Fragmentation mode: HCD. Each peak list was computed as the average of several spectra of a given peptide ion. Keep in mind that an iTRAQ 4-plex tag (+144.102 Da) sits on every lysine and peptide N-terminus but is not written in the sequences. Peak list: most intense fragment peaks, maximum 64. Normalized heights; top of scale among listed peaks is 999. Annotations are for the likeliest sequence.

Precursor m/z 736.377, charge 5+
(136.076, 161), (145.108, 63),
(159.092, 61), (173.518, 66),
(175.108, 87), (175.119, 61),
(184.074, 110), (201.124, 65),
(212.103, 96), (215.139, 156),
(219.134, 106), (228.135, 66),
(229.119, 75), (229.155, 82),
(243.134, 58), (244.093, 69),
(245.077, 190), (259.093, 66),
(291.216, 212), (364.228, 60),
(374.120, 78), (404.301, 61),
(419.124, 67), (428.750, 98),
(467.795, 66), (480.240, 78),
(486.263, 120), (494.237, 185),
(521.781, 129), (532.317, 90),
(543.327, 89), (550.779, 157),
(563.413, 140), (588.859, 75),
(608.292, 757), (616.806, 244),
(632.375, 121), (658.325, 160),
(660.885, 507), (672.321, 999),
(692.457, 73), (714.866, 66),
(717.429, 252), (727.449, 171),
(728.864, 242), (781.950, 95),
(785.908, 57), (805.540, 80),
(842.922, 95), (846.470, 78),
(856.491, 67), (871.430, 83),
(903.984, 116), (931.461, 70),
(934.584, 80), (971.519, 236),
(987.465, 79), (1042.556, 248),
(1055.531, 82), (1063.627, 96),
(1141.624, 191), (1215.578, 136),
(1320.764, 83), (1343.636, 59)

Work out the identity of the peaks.
291.216 y1 | 563.413 y2 | 692.457 y3 | 805.540 y4 | 934.584 y5 | 467.795 y5++ | 1063.627 y6 | 532.317 y6++ | 588.859 y7++ | 632.375 y8++ | 1320.764 y9 | 660.885 y9++ | 717.429 y10++ | 781.950 y11++ | 846.470 y12++ | 903.984 y13++ | 987.465 b7 | 494.237 b7++ | 550.779 b8++ | 1215.578 b9 | 608.292 b9++ | 1343.636 b10 | 672.321 b10++ | 728.864 b11++ | 201.124 internal SL | 215.139 internal EL-CO | 228.135 internal LN | 229.119 internal LD | 243.134 internal EL | 244.093 internal DQ | 245.077 internal DE | 259.093 internal EE | 374.120 internal DEE | 136.076 imm(Y) | 145.108 intact tag

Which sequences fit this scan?
SRYGESYLDQILNGMDEELGSLEELEKK - 99%

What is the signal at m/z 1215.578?
Peak at m/z 1215.578, assigned b9: the first 9 residues (SRYGESYLD), charge 1+.